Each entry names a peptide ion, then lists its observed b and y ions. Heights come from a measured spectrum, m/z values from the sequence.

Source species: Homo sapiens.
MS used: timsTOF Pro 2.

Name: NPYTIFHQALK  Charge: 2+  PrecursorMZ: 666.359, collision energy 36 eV
375.166 226 b3
459.293 741 y4
476.214 118 b4
589.298 505 b5
596.352 935 y5
736.366 666 b6
743.420 440 y6
856.504 483 y7
957.552 999 y8
1001.484 129 b8
1072.521 548 b9
1120.615 226 y9

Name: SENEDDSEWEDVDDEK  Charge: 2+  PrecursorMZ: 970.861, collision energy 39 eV
391.182 577 y3
460.167 619 b4
506.209 830 y4
575.194 816 b5
605.278 718 y5
720.305 999 y6
777.253 464 b7
849.347 633 y7
906.296 676 b8
1035.427 872 y8
1092.375 943 b9
1164.469 478 y9
1221.418 352 b10
1336.445 535 b11
1366.528 197 y11
1481.555 380 y12
1550.540 267 b13

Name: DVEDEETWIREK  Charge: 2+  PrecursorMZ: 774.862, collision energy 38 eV
344.145 723 b3
432.257 815 y3
545.341 986 y4
731.420 500 y5
832.468 408 y6
961.510 920 y7
1090.553 999 y8
1205.580 670 y9
1334.622 118 y10

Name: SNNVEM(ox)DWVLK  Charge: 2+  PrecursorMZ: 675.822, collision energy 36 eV
316.125 903 b3
359.265 999 y3
545.345 307 y4
660.372 538 y5
691.272 96 b6
807.407 423 y6
936.450 173 y7
1204.530 96 b10

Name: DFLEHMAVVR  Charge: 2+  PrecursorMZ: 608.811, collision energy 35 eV
263.103 261 b2
274.187 505 y2
376.187 314 b3
444.293 470 y4
505.229 128 b4
575.333 999 y5
642.288 192 b5
712.392 395 y6
841.435 267 y7
954.519 540 y8
1101.587 308 y9